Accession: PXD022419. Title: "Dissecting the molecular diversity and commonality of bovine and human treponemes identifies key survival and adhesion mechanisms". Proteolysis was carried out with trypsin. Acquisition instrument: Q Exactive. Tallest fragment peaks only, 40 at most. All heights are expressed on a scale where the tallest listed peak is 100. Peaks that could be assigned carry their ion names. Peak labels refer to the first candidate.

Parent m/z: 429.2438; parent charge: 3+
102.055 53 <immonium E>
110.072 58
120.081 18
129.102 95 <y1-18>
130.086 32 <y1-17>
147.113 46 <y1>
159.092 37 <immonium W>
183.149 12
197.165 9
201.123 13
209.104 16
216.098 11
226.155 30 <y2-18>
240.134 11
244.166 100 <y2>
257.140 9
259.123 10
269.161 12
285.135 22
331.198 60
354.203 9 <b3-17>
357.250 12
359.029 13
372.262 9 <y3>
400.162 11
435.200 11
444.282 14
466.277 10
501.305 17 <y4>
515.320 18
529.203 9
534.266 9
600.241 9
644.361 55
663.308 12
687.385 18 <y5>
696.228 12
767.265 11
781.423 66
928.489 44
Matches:
- KIEVEWEKPK	99%
Modifications: none
Chemical formula: C60H96N14O17
Matched intensity: 44%
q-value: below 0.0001
Measured neutral mass: 1284.710 Da
Order taken from the database: K1-E5
Apparently also in the isolation window: NEDFHEAISPK, charge 3, m/z 429.54; its peaks: y3 331.198, y4 444.282, y5 515.320, y6 644.361, y7 781.423, y8 928.489